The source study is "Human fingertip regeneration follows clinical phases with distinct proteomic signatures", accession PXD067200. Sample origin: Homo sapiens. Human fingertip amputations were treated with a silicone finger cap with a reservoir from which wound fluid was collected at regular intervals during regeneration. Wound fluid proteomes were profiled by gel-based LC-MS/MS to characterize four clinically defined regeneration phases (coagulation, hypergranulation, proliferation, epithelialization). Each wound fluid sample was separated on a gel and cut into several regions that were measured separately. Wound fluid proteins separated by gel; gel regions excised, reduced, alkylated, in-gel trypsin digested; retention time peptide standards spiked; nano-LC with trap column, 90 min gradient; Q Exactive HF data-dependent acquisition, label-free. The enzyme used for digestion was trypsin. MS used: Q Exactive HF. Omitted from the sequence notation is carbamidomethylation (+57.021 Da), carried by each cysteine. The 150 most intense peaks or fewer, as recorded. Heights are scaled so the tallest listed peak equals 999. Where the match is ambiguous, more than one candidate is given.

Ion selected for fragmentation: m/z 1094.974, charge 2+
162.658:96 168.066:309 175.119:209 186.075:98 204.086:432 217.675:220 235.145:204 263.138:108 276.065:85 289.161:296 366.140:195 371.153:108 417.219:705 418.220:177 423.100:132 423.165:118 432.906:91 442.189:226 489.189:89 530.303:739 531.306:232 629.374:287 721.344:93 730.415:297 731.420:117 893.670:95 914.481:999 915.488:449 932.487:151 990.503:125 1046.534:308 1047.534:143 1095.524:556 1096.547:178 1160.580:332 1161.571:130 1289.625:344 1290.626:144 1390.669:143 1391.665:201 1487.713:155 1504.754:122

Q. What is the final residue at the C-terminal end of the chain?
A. R, arginine.

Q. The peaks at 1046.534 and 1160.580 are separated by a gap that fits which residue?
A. Subtraction gives 114.046, which matches the residue mass of asparagine (N) (114.043).

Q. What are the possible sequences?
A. VYCDM(ox)NTENGGW(ox)TVIQNR, probability 90%

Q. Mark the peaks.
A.
- y1, 175.12
- a2, 235.15
- b2, 263.14
- int. CD, 276.07
- y2, 289.16
- y3, 417.22
- y3 isotope, 418.22
- int. CDM(ox), 423.10
- b3, 423.17
- y4, 530.30
- y4 isotope, 531.31
- y5, 629.37
- y6, 730.42
- y6 isotope, 731.42
- y7-H2O, 914.48
- y7-H2O isotope, 915.49
- y7, 932.49
- y9, 1046.53
- y9 isotope, 1047.53
- y10, 1160.58
- y11, 1289.63
- y11 isotope, 1290.63
- y12, 1390.67
- y12 isotope, 1391.67